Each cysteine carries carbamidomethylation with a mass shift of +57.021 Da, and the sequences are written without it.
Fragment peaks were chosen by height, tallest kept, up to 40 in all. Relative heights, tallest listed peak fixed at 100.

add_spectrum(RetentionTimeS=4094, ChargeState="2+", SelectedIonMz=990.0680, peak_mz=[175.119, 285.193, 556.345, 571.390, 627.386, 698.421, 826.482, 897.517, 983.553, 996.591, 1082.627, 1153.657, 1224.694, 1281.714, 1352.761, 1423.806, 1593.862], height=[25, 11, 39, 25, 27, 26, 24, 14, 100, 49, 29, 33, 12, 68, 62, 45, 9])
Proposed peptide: KGVTGLAAGAAVPAEDIALVR
P(correct): 85%
Could also be: KGVTGLAAGAAVPAEDLALVR - 15%
Mods: none; Molecular formula: C87H151N25O27; Explained intensity: 98%; Observed mass: 1978.121 Da; Residues the ladder does not order: K1-V3, T4-L6, P13-D16, I17-V20
Interpreted peaks, taking the likeliest candidate: [(175.12, "y1"), (285.19, "b3"), (556.35, "b6"), (571.39, "y5"), (627.39, "b7"), (698.42, "b8"), (826.48, "b10"), (897.52, "b11"), (983.55, "y9"), (996.59, "b12"), (1082.63, "y10"), (1153.66, "y11"), (1224.69, "y12"), (1281.71, "y13"), (1352.76, "y14"), (1423.81, "y15")]

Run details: The sample analysed here came from Microbacterium sp. Experimental condition: strain: HG3. Cleavage enzyme: trypsin. Spectra from Q Exactive HF.